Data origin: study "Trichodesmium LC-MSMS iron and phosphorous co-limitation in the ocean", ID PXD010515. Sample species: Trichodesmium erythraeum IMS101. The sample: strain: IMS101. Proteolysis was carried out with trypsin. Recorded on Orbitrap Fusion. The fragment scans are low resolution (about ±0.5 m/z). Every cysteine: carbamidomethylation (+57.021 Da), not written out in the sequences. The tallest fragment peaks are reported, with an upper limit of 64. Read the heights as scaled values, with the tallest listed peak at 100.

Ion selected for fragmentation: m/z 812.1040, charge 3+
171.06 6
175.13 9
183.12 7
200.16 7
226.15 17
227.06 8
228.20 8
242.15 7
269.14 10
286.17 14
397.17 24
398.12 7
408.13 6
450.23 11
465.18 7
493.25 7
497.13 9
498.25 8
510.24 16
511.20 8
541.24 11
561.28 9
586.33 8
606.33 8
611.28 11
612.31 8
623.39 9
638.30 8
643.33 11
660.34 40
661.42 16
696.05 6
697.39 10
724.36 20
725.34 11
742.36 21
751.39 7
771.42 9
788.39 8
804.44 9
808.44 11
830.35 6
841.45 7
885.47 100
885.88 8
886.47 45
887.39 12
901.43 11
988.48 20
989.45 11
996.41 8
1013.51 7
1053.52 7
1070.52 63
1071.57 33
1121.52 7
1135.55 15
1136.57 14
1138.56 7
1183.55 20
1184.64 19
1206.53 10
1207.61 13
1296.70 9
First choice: QVSWGALPGNQLLGQPQPIFQR, near certain, 99%
Modified residues: none | Formula: C111H172N32O30 | Precursor mass error: -0.6 ppm | Matched intensity: 52% | Bond coverage: 11 of 21 | Precursor neutral mass: 2433.290 Da
Peak identities: 175.13 (y1) | 450.23 (y3) | 660.34 (y5) | 788.39 (y6) | 885.47 (y7) | 1013.51 (y8) | 1070.52 (y9) | 1183.55 (y10) | 1296.70 (y11) | 228.20 (b2) | 742.36 (b7) | 1138.56 (b11) | 286.17 (y2-NH3) | 643.33 (y5-NH3) | 771.42 (y6-NH3) | 996.41 (y8-NH3) | 1053.52 (y9-NH3) | 541.24 (b5-NH3) | 611.28 (b6-H2O) | 724.36 (b7-H2O) | 200.16 (a2) | 661.42 (y5 13C) | 1071.57 (y9 13C) | 1184.64 (y10 13C)